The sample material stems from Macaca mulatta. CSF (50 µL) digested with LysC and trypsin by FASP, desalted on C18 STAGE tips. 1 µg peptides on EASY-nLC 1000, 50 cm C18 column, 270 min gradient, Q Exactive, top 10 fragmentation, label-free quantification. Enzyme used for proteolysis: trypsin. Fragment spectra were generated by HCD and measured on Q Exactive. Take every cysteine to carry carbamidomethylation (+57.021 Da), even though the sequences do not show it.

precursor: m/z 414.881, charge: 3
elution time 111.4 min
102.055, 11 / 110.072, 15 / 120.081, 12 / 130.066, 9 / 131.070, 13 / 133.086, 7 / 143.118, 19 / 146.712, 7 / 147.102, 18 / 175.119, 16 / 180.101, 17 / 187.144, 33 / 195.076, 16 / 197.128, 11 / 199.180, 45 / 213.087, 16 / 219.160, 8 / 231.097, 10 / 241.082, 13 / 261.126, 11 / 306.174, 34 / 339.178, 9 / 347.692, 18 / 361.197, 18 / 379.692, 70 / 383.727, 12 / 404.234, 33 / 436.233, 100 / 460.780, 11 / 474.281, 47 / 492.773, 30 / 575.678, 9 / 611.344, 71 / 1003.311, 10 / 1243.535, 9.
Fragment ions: 102.06: a1; 110.07: H immonium; 175.12: y1; 231.10: a2; 241.08: b2-H2O; 261.13: internal LM(+15.99); 306.17: y4(2+); 347.69: y5-CH4SO(2+); 361.20: y2; 379.69: y5(2+); 404.23: y6-CH4SO(2+); 436.23: y6(2+); 460.78: y7-CH4SO(2+); 474.28: y3; 492.77: y7(2+); 611.34: y4
Suggested sequence: EEILM(+15.99)HLWR
Assignment confidence: very strong
Modified residues: oxidation on M5
Explained intensity: 64%
Bond coverage: 7 of 8
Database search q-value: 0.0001
Measured neutral mass: 1241.621 Da
Order not shown by the fragments: none